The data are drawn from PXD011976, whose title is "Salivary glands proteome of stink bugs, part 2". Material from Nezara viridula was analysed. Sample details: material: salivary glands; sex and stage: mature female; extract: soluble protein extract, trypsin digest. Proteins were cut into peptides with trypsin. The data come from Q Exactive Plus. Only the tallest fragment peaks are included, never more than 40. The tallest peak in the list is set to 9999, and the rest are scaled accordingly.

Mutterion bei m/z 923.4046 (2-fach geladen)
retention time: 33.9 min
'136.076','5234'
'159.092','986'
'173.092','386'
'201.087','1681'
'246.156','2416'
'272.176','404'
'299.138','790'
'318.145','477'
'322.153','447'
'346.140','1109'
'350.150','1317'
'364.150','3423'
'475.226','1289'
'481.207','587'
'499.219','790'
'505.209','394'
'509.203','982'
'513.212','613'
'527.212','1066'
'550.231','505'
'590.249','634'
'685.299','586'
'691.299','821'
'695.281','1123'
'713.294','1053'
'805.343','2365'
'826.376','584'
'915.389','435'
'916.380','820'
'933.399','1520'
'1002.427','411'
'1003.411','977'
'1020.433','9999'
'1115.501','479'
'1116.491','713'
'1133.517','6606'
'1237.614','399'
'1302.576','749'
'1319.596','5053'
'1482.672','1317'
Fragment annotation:
- 1020.433: y9
- 1133.517: y10
- 136.076: imm(Y)
- 1319.596: y11
- 364.150: b3
- 246.156: y2
- 805.343: y7
- 201.087: b2
- 933.399: y8
- 350.150: internal YW
- 1482.672: y12
- 475.226: y4
- 695.281: b5-H2O
- 346.140: b3-H2O
- 527.212: b4
- 713.294: b5
- 159.092: imm(W)
- 509.203: b4-H2O
- 1003.411: y9-NH3
- 691.299: y6
- 916.380: y8-NH3
- 499.219: a4
- 1302.576: y11-NH3
- 1116.491: y10-NH3
- 590.249: y5
- 513.212: internal YYW
- 685.299: a5
- 826.376: b6
- 1115.501: y10-H2O
- 322.153: internal YW-CO
- 915.389: y8-H2O
- 1002.427: y9-H2O
- 173.092: a2
Ranking:
1) EAYYWLSQNTDNDAR, probability 0.99
PTMs: none | Formula: C80H112N22O29 | Monoisotopic mass: 1844.7966 Da | Precursor mass error: -1.0 ppm | Intensity explained: 94% | Protein match: dolichyl-diphosphooligosaccharide--protein glycotransferase (NEZAVI_LOCUS9864, A0A9P0MS63) | Organism: Nezara viridula | Neutral mass: 1844.795 Da